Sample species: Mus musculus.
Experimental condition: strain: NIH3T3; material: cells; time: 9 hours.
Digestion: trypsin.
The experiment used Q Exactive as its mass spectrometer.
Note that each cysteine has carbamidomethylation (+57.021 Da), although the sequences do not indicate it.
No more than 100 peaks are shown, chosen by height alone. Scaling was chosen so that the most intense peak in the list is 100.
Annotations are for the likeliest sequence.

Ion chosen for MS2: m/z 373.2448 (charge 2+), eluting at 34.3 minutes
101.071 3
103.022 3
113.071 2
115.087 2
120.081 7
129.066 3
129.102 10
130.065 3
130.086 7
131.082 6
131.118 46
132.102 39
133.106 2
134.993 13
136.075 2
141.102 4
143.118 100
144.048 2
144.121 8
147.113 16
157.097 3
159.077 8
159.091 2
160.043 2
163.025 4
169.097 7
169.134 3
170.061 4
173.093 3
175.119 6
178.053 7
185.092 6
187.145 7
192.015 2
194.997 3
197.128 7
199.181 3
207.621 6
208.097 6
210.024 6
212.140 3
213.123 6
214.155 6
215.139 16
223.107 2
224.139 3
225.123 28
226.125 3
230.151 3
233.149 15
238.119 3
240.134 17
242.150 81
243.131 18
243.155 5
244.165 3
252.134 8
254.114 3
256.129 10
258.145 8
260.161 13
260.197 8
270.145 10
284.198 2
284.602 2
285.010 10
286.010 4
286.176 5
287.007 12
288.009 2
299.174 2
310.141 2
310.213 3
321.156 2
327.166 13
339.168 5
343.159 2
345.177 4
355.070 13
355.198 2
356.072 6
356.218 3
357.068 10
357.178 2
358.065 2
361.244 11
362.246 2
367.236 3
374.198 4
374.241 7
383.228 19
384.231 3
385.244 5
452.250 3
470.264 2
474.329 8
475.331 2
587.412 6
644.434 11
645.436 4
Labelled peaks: 147.113 -> y(1)+ +K; 260.197 -> y(2)+ +L; 361.244 -> y(3)+ +T; 474.329 -> y(4)+ +L; 587.412 -> y(5)+ +I; 644.434 -> y(6)+ +G; 159.077 -> b(2)+ +TG; 385.244 -> b(4)+ +IL; 129.102 -> y(1)-H2O+; 130.086 -> y(1)-NH3+; 367.236 -> b(4)-H2O+; 131.082 -> a(2)+; 244.165 -> a(3)+; 362.246 -> y(3)+ isotope; 475.331 -> y(4)+ isotope; 645.436 -> y(6)+ isotope
Hits:
- TGILTLK [medium, 70%]
- TGLITLK [very low, 20%]
Mass alone cannot separate the I and L versions.